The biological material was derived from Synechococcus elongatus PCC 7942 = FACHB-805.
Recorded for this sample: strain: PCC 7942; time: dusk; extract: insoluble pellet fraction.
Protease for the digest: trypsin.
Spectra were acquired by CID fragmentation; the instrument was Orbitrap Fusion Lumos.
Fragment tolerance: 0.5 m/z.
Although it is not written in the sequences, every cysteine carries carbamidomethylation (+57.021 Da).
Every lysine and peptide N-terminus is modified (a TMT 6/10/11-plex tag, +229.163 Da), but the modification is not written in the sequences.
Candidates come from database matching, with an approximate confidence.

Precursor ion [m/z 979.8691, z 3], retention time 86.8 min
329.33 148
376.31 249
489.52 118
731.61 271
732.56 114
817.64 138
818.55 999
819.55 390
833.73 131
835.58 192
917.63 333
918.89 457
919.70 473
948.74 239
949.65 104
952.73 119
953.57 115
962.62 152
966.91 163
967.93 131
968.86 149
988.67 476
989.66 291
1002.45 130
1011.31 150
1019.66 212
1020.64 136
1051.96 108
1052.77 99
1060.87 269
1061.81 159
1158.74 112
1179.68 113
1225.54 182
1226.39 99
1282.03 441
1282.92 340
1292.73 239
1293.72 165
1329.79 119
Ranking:
- VPM(ox)YVLACLSTQGNGIAVSNQLK | 0.99
PTMs: oxidation on M3
Formula: C123[13C]8H219N31[15N]2O38S2
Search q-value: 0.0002
Observed mass: 2936.585 Da
Peak labels:
329.33,b1+
376.31,y1+
489.52,y2+
731.61,y4+
732.56,y4+ 13C
818.55,y5+
819.55,y5+ 13C
833.73,b13++
835.58,b5+
917.63,y6+
918.89,b15++
948.74,b6+
949.65,b6+ 13C
988.67,y7+
989.66,y7+ 13C
1011.31,b17++
1019.66,b7+
1020.64,b7+ 13C
1060.87,b18++
1158.74,y9+
1179.68,b8+
1225.54,b21++
1282.03,b22++
1292.73,b9+
1293.72,b9+ 13C
1329.79,y11+